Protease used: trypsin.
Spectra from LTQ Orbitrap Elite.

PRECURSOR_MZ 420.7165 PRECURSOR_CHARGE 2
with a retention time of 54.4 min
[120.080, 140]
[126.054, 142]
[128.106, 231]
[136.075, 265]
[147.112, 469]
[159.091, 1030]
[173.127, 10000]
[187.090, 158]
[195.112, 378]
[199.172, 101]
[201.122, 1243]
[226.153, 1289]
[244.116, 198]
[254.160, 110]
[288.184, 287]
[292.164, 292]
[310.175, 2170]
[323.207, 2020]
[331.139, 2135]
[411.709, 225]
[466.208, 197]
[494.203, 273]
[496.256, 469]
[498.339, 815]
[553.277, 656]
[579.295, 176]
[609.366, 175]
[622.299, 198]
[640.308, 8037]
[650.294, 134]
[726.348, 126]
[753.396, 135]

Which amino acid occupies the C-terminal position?
Lysine (K)

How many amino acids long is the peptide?
7 residues in total.

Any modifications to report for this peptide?
No modifications to list.

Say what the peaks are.
147.11 -> y1 +K | 310.18 -> y2 +Y | 496.26 -> y3 +W | 553.28 -> y4 +G | 640.31 -> y5 +S | 753.40 -> y6 +I | 201.12 -> b2 +SI | 292.16 -> y2-18 | 622.30 -> y5-18 | 173.13 -> a2 | 411.71 -> precursor-18^2 | 331.14 -> int SGW | 494.20 -> int SGWY | 136.08 -> imm Y | 159.09 -> imm W

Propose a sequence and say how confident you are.
SISGWYK
How sure: secure